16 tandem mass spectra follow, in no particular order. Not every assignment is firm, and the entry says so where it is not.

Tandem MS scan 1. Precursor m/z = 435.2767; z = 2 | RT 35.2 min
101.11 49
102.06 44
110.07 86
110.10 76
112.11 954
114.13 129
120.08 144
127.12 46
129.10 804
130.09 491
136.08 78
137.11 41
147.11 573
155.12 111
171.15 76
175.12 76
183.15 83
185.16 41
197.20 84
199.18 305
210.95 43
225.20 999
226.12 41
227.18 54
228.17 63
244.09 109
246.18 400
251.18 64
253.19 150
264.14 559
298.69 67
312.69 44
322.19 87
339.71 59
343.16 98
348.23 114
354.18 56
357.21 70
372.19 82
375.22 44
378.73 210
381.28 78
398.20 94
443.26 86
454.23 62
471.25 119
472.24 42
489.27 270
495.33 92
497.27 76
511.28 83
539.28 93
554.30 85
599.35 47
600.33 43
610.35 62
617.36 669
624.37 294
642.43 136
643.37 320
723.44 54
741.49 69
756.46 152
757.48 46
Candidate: none found
Neutral mass: 868.539 Da

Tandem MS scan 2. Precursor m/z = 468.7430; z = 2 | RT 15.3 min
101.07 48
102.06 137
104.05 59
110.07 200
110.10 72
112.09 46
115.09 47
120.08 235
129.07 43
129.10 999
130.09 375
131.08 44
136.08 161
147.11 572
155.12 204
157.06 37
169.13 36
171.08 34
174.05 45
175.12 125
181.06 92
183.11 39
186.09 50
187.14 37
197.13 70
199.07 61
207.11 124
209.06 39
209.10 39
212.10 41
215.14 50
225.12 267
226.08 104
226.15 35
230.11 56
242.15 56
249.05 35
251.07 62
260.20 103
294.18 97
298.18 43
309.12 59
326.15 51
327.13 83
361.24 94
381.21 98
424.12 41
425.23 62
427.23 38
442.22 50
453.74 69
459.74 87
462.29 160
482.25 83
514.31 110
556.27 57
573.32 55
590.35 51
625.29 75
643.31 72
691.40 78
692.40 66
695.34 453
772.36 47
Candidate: [Delta:H(2)C(2)]-SKGQESFK [0.80]
Neutral mass: 935.471 Da
Peaks accounted for: 101.07 = immonium Q, 102.06 = immonium E, 120.08 = immonium F, 129.10 = y1-H2O, 130.09 = y1-NH3, 147.11 = y1, 225.12 = b2-NH3, 242.15 = b2, 294.18 = y2, 381.21 = y3, 427.23 = b4, 459.74 = prec-H2O²⁺, 556.27 = b5, 625.29 = b6-H2O, 643.31 = b6, 695.34 = y6, 772.36 = b7-H2O

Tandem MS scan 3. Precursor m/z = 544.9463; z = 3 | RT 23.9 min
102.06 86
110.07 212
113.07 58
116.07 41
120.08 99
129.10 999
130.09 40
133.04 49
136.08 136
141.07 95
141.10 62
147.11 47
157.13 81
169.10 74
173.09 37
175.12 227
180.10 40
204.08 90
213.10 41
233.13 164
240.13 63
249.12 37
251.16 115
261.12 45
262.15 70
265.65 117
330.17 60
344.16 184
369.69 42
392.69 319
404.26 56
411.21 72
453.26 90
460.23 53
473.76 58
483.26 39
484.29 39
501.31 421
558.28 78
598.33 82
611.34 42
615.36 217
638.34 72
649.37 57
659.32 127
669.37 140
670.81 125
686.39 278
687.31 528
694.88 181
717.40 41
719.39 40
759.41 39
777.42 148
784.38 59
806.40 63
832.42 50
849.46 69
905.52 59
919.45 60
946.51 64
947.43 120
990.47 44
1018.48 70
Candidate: [Delta:H(2)C(2)]-GGNRFEPYANPTKR [0.85]
Precursor error: +0.1 ppm; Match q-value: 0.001; Protein's organism: Homo sapiens; Neutral mass: 1631.817 Da; Order not fixed by the main ion series: G1-G2, N3-R4, T12-K13
Peaks accounted for: 102.06 = immonium E, 113.07 = a2, 120.08 = immonium F, 136.08 = immonium Y, 141.07 = b2, 175.12 = y1, 233.13 = internal PY-CO, 251.16 = y4²⁺, 261.12 = internal PY, 344.16 = b6²⁺, 392.69 = b7²⁺, 404.26 = y3, 411.21 = b4, 473.76 = y8²⁺, 484.29 = y4-NH3, 501.31 = y4, 558.28 = b5, 598.33 = y5-NH3, 615.36 = y5, 659.32 = a6, 669.37 = y6-NH3, 686.39 = y6, 687.31 = b6, 784.38 = b7, 849.46 = y7, 946.51 = y8, 947.43 = b8, 990.47 = a9, 1018.48 = b9

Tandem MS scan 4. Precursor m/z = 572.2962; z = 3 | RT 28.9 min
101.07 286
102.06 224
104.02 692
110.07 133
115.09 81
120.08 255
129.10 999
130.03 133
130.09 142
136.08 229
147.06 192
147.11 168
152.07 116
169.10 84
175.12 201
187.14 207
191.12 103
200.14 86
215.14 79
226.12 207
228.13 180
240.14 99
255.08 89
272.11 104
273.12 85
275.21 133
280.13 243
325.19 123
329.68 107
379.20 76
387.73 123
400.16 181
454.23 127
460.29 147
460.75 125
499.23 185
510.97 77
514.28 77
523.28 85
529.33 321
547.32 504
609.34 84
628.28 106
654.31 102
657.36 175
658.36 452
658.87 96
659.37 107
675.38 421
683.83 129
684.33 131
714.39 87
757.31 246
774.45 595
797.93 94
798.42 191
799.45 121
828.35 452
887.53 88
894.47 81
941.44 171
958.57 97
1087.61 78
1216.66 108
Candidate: C[Propionamide]PQVEEAIVQSGQKK [0.70]
Neutral mass: 1713.867 Da
Peaks accounted for: 101.07 = immonium Q, 102.06 = immonium E, 129.10 = y1-H2O, 130.09 = y1-NH3, 147.06 = a1, 147.11 = y1, 200.14 = internal QV-CO, 226.12 = internal PQ, 228.13 = internal QV, 272.11 = b2, 273.12 = internal QSG, 275.21 = y2, 325.19 = internal PQV, 329.68 = y6-NH3²⁺, 387.73 = y7²⁺, 400.16 = b3, 454.23 = internal PQVE, 460.29 = y4, 499.23 = b4, 514.28 = y14³⁺, 547.32 = y5, 628.28 = b5, 654.31 = internal PQVEEA, 657.36 = y6-H2O, 658.36 = y12²⁺, 675.38 = y6, 757.31 = b6, 774.45 = y7, 828.35 = b7, 887.53 = y8, 941.44 = b8, 958.57 = y9, 1087.61 = y10, 1216.66 = y11

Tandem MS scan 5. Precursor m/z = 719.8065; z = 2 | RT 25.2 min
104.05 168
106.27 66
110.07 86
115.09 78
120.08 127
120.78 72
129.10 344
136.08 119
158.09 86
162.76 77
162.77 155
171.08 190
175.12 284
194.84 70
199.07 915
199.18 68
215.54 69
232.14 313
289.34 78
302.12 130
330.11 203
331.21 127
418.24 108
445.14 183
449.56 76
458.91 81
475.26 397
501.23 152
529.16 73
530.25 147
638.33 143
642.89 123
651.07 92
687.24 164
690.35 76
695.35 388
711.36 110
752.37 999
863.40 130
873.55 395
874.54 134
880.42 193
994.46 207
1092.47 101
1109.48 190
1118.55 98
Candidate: [Delta:H(2)C(2)]-DGMDNQGGYGSVGR [0.90]
Precursor error: +2.9 ppm; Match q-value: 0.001; Protein's organism: Homo sapiens; Neutral mass: 1437.598 Da; Order not fixed by the main ion series: D1-G2
Peaks accounted for: 104.05 = immonium M, 136.08 = immonium Y, 158.09 = y1-NH3, 171.08 = a2, 175.12 = y1, 199.07 = b2, 232.14 = y2, 302.12 = a3, 330.11 = b3, 331.21 = y3, 418.24 = y4, 445.14 = b4, 475.26 = y5, 638.33 = y6, 687.24 = b6, 695.35 = y7, 752.37 = y8, 863.40 = y9-NH3, 880.42 = y9, 994.46 = y10, 1092.47 = y11-NH3, 1109.48 = y11

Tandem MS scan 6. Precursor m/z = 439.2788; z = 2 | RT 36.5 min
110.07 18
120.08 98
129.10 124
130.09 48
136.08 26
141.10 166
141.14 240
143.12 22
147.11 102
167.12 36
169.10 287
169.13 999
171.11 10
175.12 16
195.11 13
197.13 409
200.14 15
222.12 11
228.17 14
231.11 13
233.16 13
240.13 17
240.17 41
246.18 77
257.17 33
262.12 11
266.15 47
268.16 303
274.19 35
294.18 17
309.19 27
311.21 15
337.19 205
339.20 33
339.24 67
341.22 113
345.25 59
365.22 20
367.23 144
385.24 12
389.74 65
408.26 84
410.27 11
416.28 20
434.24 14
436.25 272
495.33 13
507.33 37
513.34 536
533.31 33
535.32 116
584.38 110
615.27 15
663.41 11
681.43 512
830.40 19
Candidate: [Delta:H(2)C(2)]-VAPAPAVVK [0.70]
Neutral mass: 876.543 Da
Peaks accounted for: 129.10 = y1-H2O, 130.09 = y1-NH3, 141.10 = internal AP-CO, 143.12 = internal AV-CO, 147.11 = y1, 169.10 = internal AP, 169.13 = a2, 171.11 = internal AV, 197.13 = b2, 228.17 = y2-H2O, 240.13 = internal APA, 246.18 = y2, 257.17 = y5²⁺, 266.15 = internal PAP, 268.16 = internal PAV, 294.18 = b3, 337.19 = internal APAP, 339.20 = internal APAV, 341.22 = y7²⁺, 345.25 = y3, 365.22 = b4, 367.23 = internal PAVV, 416.28 = y4, 436.25 = internal PAPAV, 513.34 = y5, 533.31 = b6, 535.32 = internal PAPAVV, 584.38 = y6, 681.43 = y7

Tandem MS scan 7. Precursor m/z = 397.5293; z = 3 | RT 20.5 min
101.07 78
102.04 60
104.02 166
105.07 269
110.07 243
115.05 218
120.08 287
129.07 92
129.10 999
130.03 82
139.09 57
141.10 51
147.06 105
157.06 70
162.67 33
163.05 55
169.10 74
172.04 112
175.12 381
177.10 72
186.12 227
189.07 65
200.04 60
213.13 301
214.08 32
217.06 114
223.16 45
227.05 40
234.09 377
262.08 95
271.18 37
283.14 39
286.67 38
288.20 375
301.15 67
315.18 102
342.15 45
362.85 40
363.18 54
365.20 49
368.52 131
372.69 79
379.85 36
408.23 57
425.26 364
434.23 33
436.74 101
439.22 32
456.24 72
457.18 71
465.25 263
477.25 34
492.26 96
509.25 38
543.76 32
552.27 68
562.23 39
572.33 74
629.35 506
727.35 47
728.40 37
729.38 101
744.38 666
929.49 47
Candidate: SC[Propionamide]GKDGFHIR [0.90]
Precursor error: -0.1 ppm; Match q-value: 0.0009; Protein's organism: Homo sapiens; Neutral mass: 1189.566 Da; Order not fixed by the main ion series: none
Peaks accounted for: 110.07 = immonium H, 120.08 = immonium F, 175.12 = y1, 186.12 = internal GK, 213.13 = y3²⁺, 234.09 = a2, 262.08 = b2, 271.18 = y2-NH3, 286.67 = y4²⁺, 288.20 = y2, 301.15 = internal GKD, 315.18 = y5²⁺, 342.15 = internal GFH, 368.52 = y9³⁺, 372.69 = y6²⁺, 408.23 = y3-NH3, 425.26 = y3, 436.74 = y7²⁺, 456.24 = y8-H2O²⁺, 457.18 = internal DGFH, 465.25 = y8²⁺, 543.76 = y9-NH3²⁺, 552.27 = y9²⁺, 562.23 = b5, 572.33 = y4, 629.35 = y5, 727.35 = y6-NH3, 744.38 = y6, 929.49 = y8

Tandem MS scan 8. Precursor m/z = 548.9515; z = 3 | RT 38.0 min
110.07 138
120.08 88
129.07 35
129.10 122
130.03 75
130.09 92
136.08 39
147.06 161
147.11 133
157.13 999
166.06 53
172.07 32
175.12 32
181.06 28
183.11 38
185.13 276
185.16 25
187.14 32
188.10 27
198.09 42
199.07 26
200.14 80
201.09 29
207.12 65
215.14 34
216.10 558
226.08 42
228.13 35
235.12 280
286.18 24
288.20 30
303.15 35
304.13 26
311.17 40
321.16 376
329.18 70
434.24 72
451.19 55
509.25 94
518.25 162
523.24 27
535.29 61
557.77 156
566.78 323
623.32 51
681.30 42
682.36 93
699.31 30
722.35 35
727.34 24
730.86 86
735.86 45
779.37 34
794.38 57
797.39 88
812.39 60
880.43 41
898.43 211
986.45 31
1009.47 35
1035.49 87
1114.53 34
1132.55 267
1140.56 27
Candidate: ALTNLPHTDFTLC[Propionamide]K [0.90]
Precursor error: -0.9 ppm; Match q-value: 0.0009; Protein's organism: Homo sapiens; Neutral mass: 1643.833 Da; Order not fixed by the main ion series: A1-L2
Peaks accounted for: 110.07 = immonium H, 120.08 = immonium F, 129.10 = y1-H2O, 130.09 = y1-NH3, 147.11 = y1, 157.13 = a2, 185.13 = b2, 187.14 = internal LT-CO, 188.10 = internal TN-CO, 198.09 = internal TN-H2O, 200.14 = internal NL-CO, 207.12 = internal PH-CO, 215.14 = internal LT, 216.10 = internal TN, 228.13 = internal NL, 235.12 = internal PH, 286.18 = b3, 303.15 = y2-H2O, 304.13 = y2-NH3, 311.17 = internal LTN-H2O, 321.16 = y2, 329.18 = internal LTN, 434.24 = y3, 451.19 = internal PHTD, 509.25 = y8-H2O²⁺, 518.25 = y8²⁺, 535.29 = y4, 557.77 = y9-H2O²⁺, 566.78 = y9²⁺, 623.32 = y10²⁺, 682.36 = y5, 699.31 = internal PHTDFT, 722.35 = y12-NH3²⁺, 730.86 = y12²⁺, 779.37 = y6-H2O, 797.39 = y6, 880.43 = y7-H2O, 898.43 = y7, 1035.49 = y8, 1114.53 = y9-H2O, 1132.55 = y9

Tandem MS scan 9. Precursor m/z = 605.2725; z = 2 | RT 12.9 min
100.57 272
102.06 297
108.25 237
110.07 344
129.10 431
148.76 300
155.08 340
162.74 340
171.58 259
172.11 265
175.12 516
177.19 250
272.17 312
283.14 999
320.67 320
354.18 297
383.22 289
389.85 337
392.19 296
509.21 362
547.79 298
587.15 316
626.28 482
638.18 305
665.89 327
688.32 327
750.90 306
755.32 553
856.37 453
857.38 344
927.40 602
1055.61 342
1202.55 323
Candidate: [Delta:H(2)C(2)]-AGQATEGHC[Carbamidomethyl]PR [0.90]
Precursor error: -4.3 ppm; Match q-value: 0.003; Protein's organism: Homo sapiens; Neutral mass: 1208.530 Da; Order not fixed by the main ion series: A1-G2, G7-C9
Peaks accounted for: 102.06 = immonium E, 110.07 = immonium H, 155.08 = b2, 175.12 = y1, 272.17 = y2, 283.14 = b3, 354.18 = b4, 509.21 = b10-H2O²⁺, 626.28 = y5, 755.32 = y6, 856.37 = y7, 927.40 = y8

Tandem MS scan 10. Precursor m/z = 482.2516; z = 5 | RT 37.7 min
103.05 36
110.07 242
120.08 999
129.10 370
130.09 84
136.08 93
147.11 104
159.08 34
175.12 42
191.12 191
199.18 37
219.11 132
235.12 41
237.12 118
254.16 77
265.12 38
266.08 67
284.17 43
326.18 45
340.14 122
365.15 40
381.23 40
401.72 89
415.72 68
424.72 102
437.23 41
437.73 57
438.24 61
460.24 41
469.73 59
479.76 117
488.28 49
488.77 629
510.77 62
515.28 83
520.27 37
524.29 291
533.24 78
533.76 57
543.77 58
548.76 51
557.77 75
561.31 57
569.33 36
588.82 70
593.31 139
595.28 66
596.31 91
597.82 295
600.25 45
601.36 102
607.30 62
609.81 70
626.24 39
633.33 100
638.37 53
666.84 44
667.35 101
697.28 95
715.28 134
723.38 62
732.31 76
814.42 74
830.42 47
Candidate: HW[Oxidation]M[Oxidation]LDKLTGVFAPRPSTGPHK [0.65] or H[Oxidation]WM[Oxidation]LDKLTGVFAPRPSTGPHK [0.10]
Neutral mass: 2406.222 Da
Peaks accounted for for the first candidate: 110.07 = immonium H, 120.08 = immonium F, 129.10 = y1-H2O, 130.09 = y1-NH3, 147.11 = y1, 159.08 = internal TG, 191.12 = y3²⁺, 219.11 = internal FA, 235.12 = internal PH, 254.16 = internal PR, 284.17 = y2, 326.18 = y9³⁺, 340.14 = b2, 381.23 = y3, 438.24 = y4, 469.73 = b7-H2O²⁺, 479.76 = y9-H2O²⁺, 488.77 = y9²⁺, 515.28 = y10-H2O²⁺, 524.29 = y10²⁺, 548.76 = b9-H2O²⁺, 557.77 = b9²⁺, 588.82 = y11-H2O²⁺, 596.31 = internal PRPSTG, 597.82 = y11²⁺, 600.25 = b4, 607.30 = b10²⁺, 667.35 = y13-NH3²⁺, 697.28 = b5-H2O, 715.28 = b5, 723.38 = y7

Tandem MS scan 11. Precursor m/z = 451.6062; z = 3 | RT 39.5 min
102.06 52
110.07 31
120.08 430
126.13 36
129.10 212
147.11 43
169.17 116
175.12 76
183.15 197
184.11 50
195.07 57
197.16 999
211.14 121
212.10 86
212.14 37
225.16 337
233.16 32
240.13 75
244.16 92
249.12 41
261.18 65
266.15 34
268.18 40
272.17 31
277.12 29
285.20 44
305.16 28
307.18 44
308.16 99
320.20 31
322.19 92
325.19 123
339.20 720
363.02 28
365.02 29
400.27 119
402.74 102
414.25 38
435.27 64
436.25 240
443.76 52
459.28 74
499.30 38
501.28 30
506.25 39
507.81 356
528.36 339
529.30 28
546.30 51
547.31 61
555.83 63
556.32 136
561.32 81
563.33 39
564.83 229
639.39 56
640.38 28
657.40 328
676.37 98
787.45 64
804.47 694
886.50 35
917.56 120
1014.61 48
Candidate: [Delta:H(2)C(2)]-VVNPLFEKRPK [0.90]
Precursor error: -0.6 ppm; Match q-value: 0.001; Protein's organism: Homo sapiens; Neutral mass: 1351.797 Da; Order not fixed by the main ion series: V1-V2
Peaks accounted for: 102.06 = immonium E, 120.08 = immonium F, 129.10 = y1-H2O, 147.11 = y1, 183.15 = internal PL-CO, 184.11 = internal NP-CO, 197.16 = a2, 211.14 = internal PL, 212.10 = internal NP, 225.16 = b2, 244.16 = y2, 249.12 = internal FE-CO, 277.12 = internal FE, 285.20 = internal KR, 320.20 = y5-H2O²⁺, 325.19 = internal NPL, 339.20 = b3, 400.27 = y3, 402.74 = y6²⁺, 414.25 = internal EKR, 436.25 = b4, 459.28 = y7²⁺, 499.30 = y8-NH3²⁺, 507.81 = y8²⁺, 528.36 = y4, 555.83 = y9-H2O²⁺, 556.32 = y9-NH3²⁺, 564.83 = y9²⁺, 639.39 = y5-H2O, 657.40 = y5, 804.47 = y6, 917.56 = y7, 1014.61 = y8

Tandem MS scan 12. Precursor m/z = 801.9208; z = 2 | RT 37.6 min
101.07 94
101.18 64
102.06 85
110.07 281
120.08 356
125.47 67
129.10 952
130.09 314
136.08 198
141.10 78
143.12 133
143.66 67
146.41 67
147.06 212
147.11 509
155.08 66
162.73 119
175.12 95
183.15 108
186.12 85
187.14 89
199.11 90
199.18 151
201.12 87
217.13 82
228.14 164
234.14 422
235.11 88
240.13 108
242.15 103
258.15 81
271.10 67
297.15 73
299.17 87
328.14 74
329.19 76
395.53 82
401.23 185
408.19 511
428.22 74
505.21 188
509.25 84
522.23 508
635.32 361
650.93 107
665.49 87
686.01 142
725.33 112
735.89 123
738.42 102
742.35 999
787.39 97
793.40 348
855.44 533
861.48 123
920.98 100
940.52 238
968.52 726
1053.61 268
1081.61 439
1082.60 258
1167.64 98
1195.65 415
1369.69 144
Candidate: RIMPEDIIINC[Propionamide]SK [0.90]
Precursor error: +0.1 ppm; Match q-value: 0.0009; Protein's organism: Homo sapiens; Neutral mass: 1601.827 Da; Order not fixed by the main ion series: R1-M3, P4-D6
Peaks accounted for: 102.06 = immonium E, 129.10 = y1-H2O, 130.09 = y1-NH3, 147.11 = y1, 228.14 = internal IN, 234.14 = y2, 401.23 = b3, 408.19 = y3, 428.22 = b7²⁺, 505.21 = y4-NH3, 522.23 = y4, 635.32 = y5, 725.33 = b6-NH3, 742.35 = b6, 793.40 = prec-NH3²⁺, 855.44 = b7, 861.48 = y7, 968.52 = b8, 1053.61 = a9, 1081.61 = b9, 1195.65 = b10, 1369.69 = b11

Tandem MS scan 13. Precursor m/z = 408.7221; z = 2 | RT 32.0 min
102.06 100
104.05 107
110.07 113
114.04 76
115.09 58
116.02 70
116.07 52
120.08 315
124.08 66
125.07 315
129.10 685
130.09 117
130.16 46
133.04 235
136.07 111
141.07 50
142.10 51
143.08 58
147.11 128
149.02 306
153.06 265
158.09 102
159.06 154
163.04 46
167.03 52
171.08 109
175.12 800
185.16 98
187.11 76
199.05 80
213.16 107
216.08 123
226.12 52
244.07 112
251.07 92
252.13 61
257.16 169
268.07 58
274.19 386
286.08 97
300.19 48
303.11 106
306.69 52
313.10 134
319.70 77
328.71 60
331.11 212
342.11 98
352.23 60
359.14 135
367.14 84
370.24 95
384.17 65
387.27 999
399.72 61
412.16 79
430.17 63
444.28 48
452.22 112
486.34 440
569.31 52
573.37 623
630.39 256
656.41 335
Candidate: [Delta:H(2)C(2)]-C[Carbamidomethyl]GSVLVR [0.90]
Precursor error: -3.3 ppm; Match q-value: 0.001; Protein's organism: Homo sapiens; Neutral mass: 815.430 Da; Order not fixed by the main ion series: none
Peaks accounted for: 133.04 = immonium C(cam), 158.09 = y1-NH3, 159.06 = a1, 175.12 = y1, 185.16 = internal VL-CO, 187.11 = internal SV, 213.16 = internal VL, 216.08 = a2, 244.07 = b2, 257.16 = y2-NH3, 274.19 = y2, 300.19 = internal SVL, 303.11 = a3, 306.69 = y6-H2O²⁺, 313.10 = b3-H2O, 331.11 = b3, 370.24 = y3-NH3, 387.27 = y3, 399.72 = prec-H2O²⁺, 412.16 = b4-H2O, 430.17 = b4, 486.34 = y4, 573.37 = y5, 630.39 = y6

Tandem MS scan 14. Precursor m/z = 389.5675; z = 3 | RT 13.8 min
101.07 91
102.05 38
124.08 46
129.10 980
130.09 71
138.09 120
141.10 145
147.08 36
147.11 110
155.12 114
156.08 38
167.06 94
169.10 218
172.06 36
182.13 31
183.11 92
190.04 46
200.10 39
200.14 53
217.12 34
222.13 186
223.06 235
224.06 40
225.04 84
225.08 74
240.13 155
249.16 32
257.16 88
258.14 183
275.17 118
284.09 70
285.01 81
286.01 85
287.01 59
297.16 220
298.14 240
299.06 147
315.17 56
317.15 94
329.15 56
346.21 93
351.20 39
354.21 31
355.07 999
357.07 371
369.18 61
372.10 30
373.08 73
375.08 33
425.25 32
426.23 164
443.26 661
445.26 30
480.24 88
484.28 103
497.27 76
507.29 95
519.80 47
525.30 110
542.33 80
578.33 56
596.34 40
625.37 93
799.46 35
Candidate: KAPAQ[Deamidated]KVPAQK [0.98]
Precursor error: -1.1 ppm; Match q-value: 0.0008; Protein's organism: Homo sapiens; Neutral mass: 1165.681 Da; Order not fixed by the main ion series: P3-A4
Peaks accounted for: 101.07 = immonium Q, 129.10 = y1-H2O, 130.09 = y1-NH3, 138.09 = y2²⁺, 147.11 = y1, 182.13 = b2-H2O, 183.11 = b2-NH3, 200.14 = b2, 222.13 = y4²⁺, 240.13 = b5-H2O²⁺, 257.16 = y2-H2O, 258.14 = y2-NH3, 275.17 = y2, 297.16 = internal PAQ, 298.14 = internal PAQ[Deamidated], 346.21 = y3, 351.20 = b4-NH3, 354.21 = b7-NH3²⁺, 369.18 = internal APAQ[Deamidated], 425.25 = y4-H2O, 426.23 = y4-NH3, 443.26 = y4, 480.24 = b5-NH3, 484.28 = y9²⁺, 497.27 = b5, 519.80 = y10²⁺, 525.30 = y5-NH3, 542.33 = y5, 625.37 = b6, 799.46 = y7

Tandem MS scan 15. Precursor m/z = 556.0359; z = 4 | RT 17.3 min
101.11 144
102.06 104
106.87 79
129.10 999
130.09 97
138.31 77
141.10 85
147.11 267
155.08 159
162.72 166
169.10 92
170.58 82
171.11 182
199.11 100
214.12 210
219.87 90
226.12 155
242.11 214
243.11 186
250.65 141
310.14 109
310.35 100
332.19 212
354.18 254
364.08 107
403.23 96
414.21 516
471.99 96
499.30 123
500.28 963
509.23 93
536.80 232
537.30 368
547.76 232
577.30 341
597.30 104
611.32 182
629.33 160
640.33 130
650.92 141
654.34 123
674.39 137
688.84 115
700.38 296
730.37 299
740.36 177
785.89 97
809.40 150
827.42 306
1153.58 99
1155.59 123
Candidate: KNQKPSQVN[Deamidated]GAPGSPTEPAGQK [0.80] or KNQKPSQ[Deamidated]VNGAPGSPTEPAGQK [0.05]
Protein's organism: Homo sapiens; Neutral mass: 2220.114 Da
Peaks accounted for for the first candidate: 101.11 = a1, 102.06 = immonium E, 129.10 = y1-H2O, 130.09 = y1-NH3, 141.10 = internal AP-CO, 147.11 = y1, 155.08 = internal PG, 169.10 = internal AP, 171.11 = internal PT-CO, 199.11 = internal PT, 226.12 = b2-NH3, 242.11 = internal PGS, 243.11 = internal NQ, 250.65 = y5²⁺, 332.19 = y3, 354.18 = b3-NH3, 403.23 = y4, 414.21 = y8²⁺, 499.30 = b4, 500.28 = y5, 577.30 = b11²⁺, 611.32 = y6-H2O, 629.33 = y6, 654.34 = b13²⁺, 688.84 = b14-H2O²⁺, 730.37 = y7, 809.40 = y8-H2O, 827.42 = y8, 1153.58 = b11

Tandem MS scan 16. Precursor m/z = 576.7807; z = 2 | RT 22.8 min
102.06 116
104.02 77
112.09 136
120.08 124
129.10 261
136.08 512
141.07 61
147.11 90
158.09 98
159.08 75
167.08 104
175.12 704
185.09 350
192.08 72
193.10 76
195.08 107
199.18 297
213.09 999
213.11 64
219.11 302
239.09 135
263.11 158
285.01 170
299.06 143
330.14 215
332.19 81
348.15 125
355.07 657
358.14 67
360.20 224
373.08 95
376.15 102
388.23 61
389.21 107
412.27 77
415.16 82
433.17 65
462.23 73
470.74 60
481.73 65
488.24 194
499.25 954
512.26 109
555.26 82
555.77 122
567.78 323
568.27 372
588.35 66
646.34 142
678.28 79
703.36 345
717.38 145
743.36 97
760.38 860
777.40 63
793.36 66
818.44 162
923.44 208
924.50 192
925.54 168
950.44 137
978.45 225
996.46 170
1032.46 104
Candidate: [Delta:H(2)C(2)]-EGYGGFRGQR [0.80]
Neutral mass: 1151.547 Da
Peaks accounted for: 102.06 = immonium E, 112.09 = immonium R-NH3, 120.08 = immonium F, 136.08 = immonium Y, 158.09 = y1-NH3, 175.12 = y1, 185.09 = a2, 195.08 = b2-H2O, 213.09 = b2, 332.19 = y5²⁺, 348.15 = a3, 358.14 = b3-H2O, 360.20 = y3, 376.15 = b3, 389.21 = y7²⁺, 415.16 = b4-H2O, 433.17 = b4, 462.23 = y8-NH3²⁺, 470.74 = y8²⁺, 499.25 = y9²⁺, 567.78 = prec-H2O²⁺, 568.27 = prec-NH3²⁺, 646.34 = y5-NH3, 703.36 = y6-NH3, 760.38 = y7-NH3, 793.36 = b7, 923.44 = y8-NH3, 978.45 = b9

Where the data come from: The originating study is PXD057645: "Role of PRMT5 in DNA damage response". Derived from Homo sapiens. Protease: trypsin. The fragmentation method was HCD, and the measurements were made on Orbitrap Exploris 240.